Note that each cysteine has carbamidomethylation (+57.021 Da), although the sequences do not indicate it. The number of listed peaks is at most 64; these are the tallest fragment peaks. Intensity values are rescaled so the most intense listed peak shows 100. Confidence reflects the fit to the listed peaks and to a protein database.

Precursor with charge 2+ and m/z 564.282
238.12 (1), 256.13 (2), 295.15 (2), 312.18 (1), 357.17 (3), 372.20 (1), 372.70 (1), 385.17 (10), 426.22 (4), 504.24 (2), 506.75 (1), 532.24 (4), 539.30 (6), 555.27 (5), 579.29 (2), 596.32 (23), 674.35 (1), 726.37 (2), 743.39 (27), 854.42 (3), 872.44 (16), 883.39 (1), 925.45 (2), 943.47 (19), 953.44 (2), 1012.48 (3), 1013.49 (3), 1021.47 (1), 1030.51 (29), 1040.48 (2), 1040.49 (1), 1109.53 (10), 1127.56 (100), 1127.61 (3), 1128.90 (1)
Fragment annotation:
m/z 312.18: y2
m/z 426.22: y3
m/z 539.30: y4
m/z 596.32: y5
m/z 743.39: y6
m/z 372.20: y6 2+
m/z 872.44: y7
m/z 943.47: y8
m/z 1030.51: y9
m/z 256.13: b3
m/z 385.17: b4
m/z 532.24: b5
m/z 953.44: b9
m/z 295.15: y2-NH3
m/z 579.29: y5-NH3
m/z 726.37: y6-NH3
m/z 854.42: y7-H2O
m/z 506.75: y9-H2O 2+
m/z 238.12: b3-H2O
m/z 357.17: a4
m/z 504.24: a5
m/z 925.45: a9
m/z 555.27: precursor-H2O 2+
m/z 1127.56: precursor
Top hit: PSAEFGLNHR (confidence 0.99)
Calculated mass: 1126.5520 Da; Explained intensity: 90%; Backbone bonds with an ion: 9 of 9; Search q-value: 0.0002; Species: Akkermansia muciniphila; Order taken from the database: none

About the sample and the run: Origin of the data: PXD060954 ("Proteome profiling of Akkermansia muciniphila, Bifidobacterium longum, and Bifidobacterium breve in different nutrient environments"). This sample is of Akkermansia muciniphila ATCC BAA-835 origin. Sample conditions: strain: ATCC BAA-835; treatment: monoculture; medium: BHI base medium; material: cell pellet; time: 24 h. Cleavage enzyme: trypsin. Spectra were acquired on timsTOF Pro.